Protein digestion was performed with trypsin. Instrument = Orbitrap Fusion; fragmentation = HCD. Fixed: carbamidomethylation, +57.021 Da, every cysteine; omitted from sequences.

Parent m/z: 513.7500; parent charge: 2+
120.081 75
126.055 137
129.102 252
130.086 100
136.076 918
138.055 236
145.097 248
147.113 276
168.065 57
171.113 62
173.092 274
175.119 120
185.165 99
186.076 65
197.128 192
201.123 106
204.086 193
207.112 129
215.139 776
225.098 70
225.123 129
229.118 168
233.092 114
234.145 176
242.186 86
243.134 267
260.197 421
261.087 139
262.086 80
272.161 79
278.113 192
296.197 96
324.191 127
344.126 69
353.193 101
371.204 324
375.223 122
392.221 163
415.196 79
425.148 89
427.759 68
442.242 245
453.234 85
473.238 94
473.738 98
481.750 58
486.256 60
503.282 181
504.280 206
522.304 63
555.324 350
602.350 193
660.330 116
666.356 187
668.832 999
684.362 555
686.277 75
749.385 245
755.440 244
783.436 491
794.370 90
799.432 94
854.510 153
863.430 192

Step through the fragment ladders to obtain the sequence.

Precursor record: m/z 513.7500 | charge 2+ | neutral mass 1025.485 Da.

y ladder, read from the C-terminal end, beginning with water plus a proton (19.018):
y1 147.113: +128.095 = K
y2 260.197: +113.084 = L/I
y3 375.223: +115.026 = D
y4 503.282: +128.059 = Q
y5 602.350: +99.068 = V
y6 749.385: +147.035 = M(+15.99)
y7 863.430: +114.045 = N
MH+ minus the last y ion: 163.06 = Y

b ions, from the N-terminus, starting at a proton (1.007):
b2 278.113: +277.106 = a gap consistent with N + Y
b3 425.148: +147.035 = M(+15.99)

Matched peptide: YNM(+15.99)VQDLK. Calculated mass: 1025.485 Da. Caveat: nothing in these steps tells L from I.

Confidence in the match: secure
Peak identities: y1+ (147.113); y2+ (260.197); y3+ (375.223); y4+ (503.282); y5+ (602.350); y6+ (749.385); y7+ (863.430); b2+ (278.113); b3+ (425.148); y1-H2O+ (129.102); y1-NH3+ (130.086); y2-H2O+ (242.186); y4-NH3+ (486.256); y7-CH4SO+ (799.432); b2-NH3+ (261.087); prec-CH4SO++ (481.750); imm. Y (136.076)